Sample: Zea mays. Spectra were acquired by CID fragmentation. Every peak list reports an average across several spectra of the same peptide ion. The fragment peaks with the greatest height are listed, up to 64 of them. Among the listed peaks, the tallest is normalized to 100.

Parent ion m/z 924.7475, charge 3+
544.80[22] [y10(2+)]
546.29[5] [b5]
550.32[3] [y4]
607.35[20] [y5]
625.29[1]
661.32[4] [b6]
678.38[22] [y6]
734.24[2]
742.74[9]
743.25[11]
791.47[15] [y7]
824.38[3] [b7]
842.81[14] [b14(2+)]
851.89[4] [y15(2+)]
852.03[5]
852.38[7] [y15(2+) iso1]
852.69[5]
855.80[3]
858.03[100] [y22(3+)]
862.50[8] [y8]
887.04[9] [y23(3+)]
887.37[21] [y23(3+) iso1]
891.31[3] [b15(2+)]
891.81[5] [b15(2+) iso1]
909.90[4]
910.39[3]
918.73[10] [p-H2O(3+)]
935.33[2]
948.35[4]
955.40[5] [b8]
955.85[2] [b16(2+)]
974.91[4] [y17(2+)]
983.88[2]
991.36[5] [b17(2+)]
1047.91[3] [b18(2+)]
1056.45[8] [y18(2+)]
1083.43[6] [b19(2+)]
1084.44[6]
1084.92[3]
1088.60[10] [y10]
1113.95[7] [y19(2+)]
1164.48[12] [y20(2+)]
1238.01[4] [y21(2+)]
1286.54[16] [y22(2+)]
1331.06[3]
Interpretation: LSPFTDYMDC[Carbamidomethyl]HDSDPEALAGYLVR
Conf.: almost certain
Formula: C121H178N30O41S2
Explained intensity: 85%
Backbone bonds with an ion: 16 of 23